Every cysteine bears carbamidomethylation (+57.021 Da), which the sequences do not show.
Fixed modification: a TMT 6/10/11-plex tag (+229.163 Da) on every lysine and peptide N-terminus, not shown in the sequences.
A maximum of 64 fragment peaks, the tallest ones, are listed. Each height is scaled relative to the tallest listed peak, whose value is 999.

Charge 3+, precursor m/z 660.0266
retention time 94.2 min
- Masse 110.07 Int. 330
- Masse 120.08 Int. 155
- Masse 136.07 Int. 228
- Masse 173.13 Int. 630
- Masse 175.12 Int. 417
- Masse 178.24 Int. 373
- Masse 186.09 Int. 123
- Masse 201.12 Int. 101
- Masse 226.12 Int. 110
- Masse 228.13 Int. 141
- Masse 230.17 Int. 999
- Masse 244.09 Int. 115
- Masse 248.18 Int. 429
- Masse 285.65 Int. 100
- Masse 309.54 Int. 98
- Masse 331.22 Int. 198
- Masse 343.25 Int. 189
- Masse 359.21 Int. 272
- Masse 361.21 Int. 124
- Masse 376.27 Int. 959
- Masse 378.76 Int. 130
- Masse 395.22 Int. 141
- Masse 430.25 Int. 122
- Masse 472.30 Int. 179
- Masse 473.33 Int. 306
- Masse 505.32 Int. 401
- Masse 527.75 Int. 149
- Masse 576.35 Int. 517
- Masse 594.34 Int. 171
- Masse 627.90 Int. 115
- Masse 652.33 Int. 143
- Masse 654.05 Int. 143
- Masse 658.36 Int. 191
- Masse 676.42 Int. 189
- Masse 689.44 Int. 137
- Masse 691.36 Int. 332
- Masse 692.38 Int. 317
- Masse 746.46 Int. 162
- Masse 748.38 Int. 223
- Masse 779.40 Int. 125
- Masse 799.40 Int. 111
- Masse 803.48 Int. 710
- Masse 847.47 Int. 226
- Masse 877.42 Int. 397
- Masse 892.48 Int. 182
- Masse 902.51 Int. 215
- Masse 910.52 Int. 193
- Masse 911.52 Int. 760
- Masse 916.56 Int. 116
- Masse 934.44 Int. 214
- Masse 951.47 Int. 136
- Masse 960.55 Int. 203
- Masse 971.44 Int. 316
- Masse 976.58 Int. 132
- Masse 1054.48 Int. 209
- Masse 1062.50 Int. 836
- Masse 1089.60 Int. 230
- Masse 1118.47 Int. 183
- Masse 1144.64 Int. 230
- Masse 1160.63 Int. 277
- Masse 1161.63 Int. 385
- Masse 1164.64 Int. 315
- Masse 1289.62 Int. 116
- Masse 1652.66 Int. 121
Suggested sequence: FQGEGEGQIGGLAEK
Probability correct: 0.99
Modified residues: only the fixed ones
Bonds covered: 11 of 14
Species: Felis catus
Peak identities:
- Masse 110.07 Int. 330 ?
- Masse 120.08 Int. 155 immonium F
- Masse 136.07 Int. 228 ?
- Masse 173.13 Int. 630 ?
- Masse 175.12 Int. 417 ?
- Masse 178.24 Int. 373 ?
- Masse 186.09 Int. 123 ?
- Masse 201.12 Int. 101 ?
- Masse 226.12 Int. 110 ?
- Masse 228.13 Int. 141 IGG internal
- Masse 230.17 Int. 999 intact tag
- Masse 244.09 Int. 115 GEG internal
- Masse 248.18 Int. 429 ?
- Masse 285.65 Int. 100 ?
- Masse 309.54 Int. 98 ?
- Masse 331.22 Int. 198 ?
- Masse 343.25 Int. 189 ?
- Masse 359.21 Int. 272 ?
- Masse 361.21 Int. 124 ?
- Masse 376.27 Int. 959 y1
- Masse 378.76 Int. 130 ?
- Masse 395.22 Int. 141 ?
- Masse 430.25 Int. 122 ?
- Masse 472.30 Int. 179 ?
- Masse 473.33 Int. 306 ?
- Masse 505.32 Int. 401 y2
- Masse 527.75 Int. 149 ?
- Masse 576.35 Int. 517 y3
- Masse 594.34 Int. 171 ?
- Masse 627.90 Int. 115 ?
- Masse 652.33 Int. 143 ?
- Masse 654.05 Int. 143 ?
- Masse 658.36 Int. 191 ?
- Masse 676.42 Int. 189 ?
- Masse 689.44 Int. 137 y4
- Masse 691.36 Int. 332 b4
- Masse 692.38 Int. 317 ?
- Masse 746.46 Int. 162 y5
- Masse 748.38 Int. 223 b5
- Masse 779.40 Int. 125 ?
- Masse 799.40 Int. 111 ?
- Masse 803.48 Int. 710 y6
- Masse 847.47 Int. 226 ?
- Masse 877.42 Int. 397 b6
- Masse 892.48 Int. 182 ?
- Masse 902.51 Int. 215 ?
- Masse 910.52 Int. 193 ?
- Masse 911.52 Int. 760 ?
- Masse 916.56 Int. 116 y7
- Masse 934.44 Int. 214 b7
- Masse 951.47 Int. 136 ?
- Masse 960.55 Int. 203 ?
- Masse 971.44 Int. 316 ?
- Masse 976.58 Int. 132 ?
- Masse 1054.48 Int. 209 ?
- Masse 1062.50 Int. 836 b8
- Masse 1089.60 Int. 230 ?
- Masse 1118.47 Int. 183 ?
- Masse 1144.64 Int. 230 ?
- Masse 1160.63 Int. 277 ?
- Masse 1161.63 Int. 385 ?
- Masse 1164.64 Int. 315 ?
- Masse 1289.62 Int. 116 b11
- Masse 1652.66 Int. 121 ?
Probable second peptide in the scan: EIYGPILER/2 at m/z 659.88, with 175.12 -> y1, 472.30 -> b2, 692.38 -> b4, 847.47 -> y7, 902.51 -> b6, 960.55 -> y8, 1144.64 -> b8

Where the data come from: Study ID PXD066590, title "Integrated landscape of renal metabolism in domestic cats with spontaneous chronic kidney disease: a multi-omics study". organism=Felis catus. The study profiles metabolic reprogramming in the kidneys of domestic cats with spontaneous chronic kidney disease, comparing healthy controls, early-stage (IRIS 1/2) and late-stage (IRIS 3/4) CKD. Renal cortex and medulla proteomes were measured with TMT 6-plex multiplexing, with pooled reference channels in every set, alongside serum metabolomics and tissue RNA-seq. Experimental condition: material: kidney cortex. Digested with trypsin. The experiment used Orbitrap Fusion Lumos as its mass spectrometer.